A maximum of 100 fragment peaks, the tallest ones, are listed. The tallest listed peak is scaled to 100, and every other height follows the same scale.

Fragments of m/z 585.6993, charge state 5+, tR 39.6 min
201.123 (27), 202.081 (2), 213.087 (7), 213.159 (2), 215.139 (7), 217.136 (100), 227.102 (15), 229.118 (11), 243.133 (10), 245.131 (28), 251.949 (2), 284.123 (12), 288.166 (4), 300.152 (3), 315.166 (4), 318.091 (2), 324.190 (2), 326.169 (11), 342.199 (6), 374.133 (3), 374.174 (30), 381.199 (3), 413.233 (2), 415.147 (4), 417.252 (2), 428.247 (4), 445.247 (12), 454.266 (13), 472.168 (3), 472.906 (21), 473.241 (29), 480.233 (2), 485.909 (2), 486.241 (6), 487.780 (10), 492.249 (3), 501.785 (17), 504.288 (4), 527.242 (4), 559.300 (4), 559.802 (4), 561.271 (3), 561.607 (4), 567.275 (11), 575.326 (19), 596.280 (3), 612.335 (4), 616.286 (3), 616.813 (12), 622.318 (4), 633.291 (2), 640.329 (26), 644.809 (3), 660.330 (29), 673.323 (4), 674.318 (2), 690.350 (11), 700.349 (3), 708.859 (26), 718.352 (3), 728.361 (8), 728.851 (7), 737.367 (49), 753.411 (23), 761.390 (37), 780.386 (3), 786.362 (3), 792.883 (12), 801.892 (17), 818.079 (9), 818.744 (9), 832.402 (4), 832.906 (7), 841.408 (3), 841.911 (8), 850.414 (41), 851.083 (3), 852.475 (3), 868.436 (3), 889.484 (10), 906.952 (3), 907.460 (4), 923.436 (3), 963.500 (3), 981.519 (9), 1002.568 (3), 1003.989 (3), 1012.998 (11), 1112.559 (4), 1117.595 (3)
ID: MIEVLGEKPDLPEGPSDDLKADASNRK, possible; alternatively MIEVLGEKPDLPEGPSDDIKADASNRK, possible
The sequence fits with Ile and with Leu.
Marked peaks (first sequence): 201.123 (internal-EV-CO); 202.081 (internal-SN); 213.087 (internal-PD); 213.159 (internal-VL); 215.139 (internal-IE-CO); 217.136 (a2); 227.102 (internal-PE); 229.118 (internal-EV); 243.133 (internal-IE); 245.131 (b2); 284.123 (internal-PEG); 288.166 (y5^2+); 300.152 (internal-LGE); 315.166 (internal-GEK); 318.091 (internal-SDD); 324.190 (internal-IEV-H2O); 326.169 (internal-PDL); 342.199 (internal-IEV); 374.174 (b3); 381.199 (y7^2+); 415.147 (internal-PSDD); 417.252 (y3); 428.247 (internal-LGEK); 445.247 (y8^2+); 454.266 (internal-KPDL); 472.906 (y13^3+); 473.241 (b4); 501.785 (y9^2+); 504.288 (y4); 559.300 (y10^2+); 559.802 (y10^2+ isotope); 567.275 (y16^3+); 575.326 (y5); 616.813 (y11^2+); 660.330 (y12^2+); 673.323 (y6-NH3); 690.350 (y6); 700.349 (y13-NH3^2+); 708.859 (y13^2+); 728.361 (y14-H2O^2+); 728.851 (y14-NH3^2+); 737.367 (y14^2+); 761.390 (y7); 780.386 (y22^3+); 792.883 (y15-H2O^2+); 801.892 (y15^2+); 818.079 (y23^3+); 841.408 (y16-H2O^2+); 841.911 (y16-NH3^2+); 850.414 (y16^2+); 889.484 (y8); 906.952 (y17^2+); 907.460 (y17^2+ isotope); 1002.568 (y9); 1003.989 (y19-H2O^2+); 1012.998 (y19^2+); 1112.559 (b10); 1117.595 (y10)

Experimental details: The sample derives from Xenopus laevis. The proteins were cleaved with trypsin. Tandem mass spectra were obtained on Q Exactive Plus.